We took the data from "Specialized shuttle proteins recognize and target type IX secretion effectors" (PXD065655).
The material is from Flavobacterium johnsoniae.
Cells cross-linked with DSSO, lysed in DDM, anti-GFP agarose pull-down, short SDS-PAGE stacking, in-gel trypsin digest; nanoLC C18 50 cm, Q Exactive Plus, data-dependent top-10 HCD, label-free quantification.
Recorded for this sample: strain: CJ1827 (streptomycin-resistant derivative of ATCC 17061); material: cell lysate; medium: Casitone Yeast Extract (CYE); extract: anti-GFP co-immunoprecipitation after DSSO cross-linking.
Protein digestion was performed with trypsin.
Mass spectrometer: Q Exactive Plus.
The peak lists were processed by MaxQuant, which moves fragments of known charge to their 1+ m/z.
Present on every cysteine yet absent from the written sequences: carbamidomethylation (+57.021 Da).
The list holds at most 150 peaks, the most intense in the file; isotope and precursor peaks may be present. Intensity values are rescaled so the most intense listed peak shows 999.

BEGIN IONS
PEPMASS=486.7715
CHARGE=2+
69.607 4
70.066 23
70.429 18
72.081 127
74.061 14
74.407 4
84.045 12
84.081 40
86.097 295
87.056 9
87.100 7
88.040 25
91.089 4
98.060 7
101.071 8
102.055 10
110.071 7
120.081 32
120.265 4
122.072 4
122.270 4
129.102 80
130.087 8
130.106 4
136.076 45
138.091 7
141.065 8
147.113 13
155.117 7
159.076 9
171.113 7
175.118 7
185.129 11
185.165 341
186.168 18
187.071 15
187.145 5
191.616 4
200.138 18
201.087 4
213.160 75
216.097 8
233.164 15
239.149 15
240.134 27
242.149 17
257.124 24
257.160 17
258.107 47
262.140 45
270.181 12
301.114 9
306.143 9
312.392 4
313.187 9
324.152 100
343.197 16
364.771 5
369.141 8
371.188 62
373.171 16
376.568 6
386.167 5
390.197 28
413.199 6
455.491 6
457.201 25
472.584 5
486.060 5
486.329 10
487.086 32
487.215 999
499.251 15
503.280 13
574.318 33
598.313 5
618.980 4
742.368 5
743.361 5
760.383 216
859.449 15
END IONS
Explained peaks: a2 (185.17); L/I immonium (86.10); y7 (760.38); V immonium (72.08); b2 (213.16); int GEA (258.11); y2 (262.14); K-NH3 immonium (84.08); y5 (574.32); y3 (390.20); D immonium (88.04); a2 13C (186.17); int LQ (242.15); int QK (257.16); y3-NH3 (373.17); y8 (859.45); int GE (187.07); y4 (503.28); E-H2O immonium (84.05); b3 (270.18); int AL (185.13); E immonium (102.06); int GE-CO (159.08); int ALQ (313.19); Q immonium (101.07); L/I immonium 13C (87.10); y7-NH3 (743.36); y7-H2O (742.37); int EA (201.09)
Putative peptide: LVGEALQKD
Confidence: near certain
Elemental formula: C42H73N11O15
Monoisotopic mass: 971.5288 Da
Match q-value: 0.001
From protein: Tetratricopeptide repeat-containing protein (SAMN05444388_105333, A0A1M5PDG3)
Location: 287-295
Species: Flavobacterium johnsoniae
Precursor neutral mass: 971.528 Da
Order taken from the database: K8-D9